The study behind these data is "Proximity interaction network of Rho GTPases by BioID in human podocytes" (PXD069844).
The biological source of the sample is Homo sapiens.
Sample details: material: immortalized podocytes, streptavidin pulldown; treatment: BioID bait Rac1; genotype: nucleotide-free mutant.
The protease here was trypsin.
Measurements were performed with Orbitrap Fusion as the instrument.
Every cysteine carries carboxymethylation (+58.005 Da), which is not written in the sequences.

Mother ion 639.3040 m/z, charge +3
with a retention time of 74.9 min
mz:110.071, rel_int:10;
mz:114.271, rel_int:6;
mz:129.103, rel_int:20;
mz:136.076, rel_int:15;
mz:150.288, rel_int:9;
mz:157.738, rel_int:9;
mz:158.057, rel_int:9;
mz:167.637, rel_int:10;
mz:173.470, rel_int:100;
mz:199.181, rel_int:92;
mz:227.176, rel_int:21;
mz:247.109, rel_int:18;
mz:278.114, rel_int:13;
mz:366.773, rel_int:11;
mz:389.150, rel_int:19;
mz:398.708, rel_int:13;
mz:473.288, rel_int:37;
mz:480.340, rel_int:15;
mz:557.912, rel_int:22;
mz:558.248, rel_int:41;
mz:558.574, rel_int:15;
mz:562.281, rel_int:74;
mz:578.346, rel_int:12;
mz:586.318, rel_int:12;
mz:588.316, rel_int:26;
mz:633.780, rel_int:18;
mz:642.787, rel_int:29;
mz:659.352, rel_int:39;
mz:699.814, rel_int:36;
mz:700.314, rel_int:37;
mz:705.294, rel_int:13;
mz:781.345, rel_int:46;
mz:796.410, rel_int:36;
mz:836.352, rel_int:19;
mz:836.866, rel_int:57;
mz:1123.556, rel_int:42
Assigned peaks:
110.071 → Imm-H
136.076 → Imm-Y
199.181 → a2
227.176 → b2
278.114 → internal YN
398.708 → y7^2
473.288 → y4
562.281 → y10^2
588.316 → y5
633.780 → y11-H2O^2
642.787 → y11^2
659.352 → y6
699.814 → y12^2
700.314 → y12^2 13C
781.345 → y13^2
796.410 → y7
836.866 → y14-NH3^2
1123.556 → y10
Rank 1: LLQYNCPTEHADLQGR
Confidence: 99%
Modifications: only the fixed ones | Calculated mass: 1914.8894 Da | Share of listed intensity explained: 64% | Bond coverage: 9 of 15 | Source protein: Uveal autoantigen with coiled-coil domains and ankyrin repeats (UACA, Q9BZF9) | Protein's organism: Homo sapiens | Measured neutral mass: 1914.890 Da